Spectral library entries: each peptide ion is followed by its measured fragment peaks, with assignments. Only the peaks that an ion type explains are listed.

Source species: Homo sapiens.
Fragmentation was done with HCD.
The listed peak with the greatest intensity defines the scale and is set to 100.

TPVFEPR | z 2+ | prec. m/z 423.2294
120.08	2 = immonium F
158.09	1 = y1-NH3
169.13	30 = int PV-CO
171.11	23 = a2
175.12	10 = y1
181.10	2 = b2-H2O
197.13	21 = int PV
199.11	19 = b2
255.14	9 = y2-NH3
272.17	68 = y2
277.12	1 = int FE
280.16	2 = b3-H2O
298.18	9 = b3
324.18	1 = y5^2
344.20	1 = int PVF
372.71	47 = y6^2
401.21	14 = y3
414.22	5 = parent-H2O^2
427.23	1 = b4-H2O
445.24	4 = b4
473.24	4 = int PVFE
548.28	100 = y4
647.35	66 = y5
744.40	16 = y6
Confidence: 99%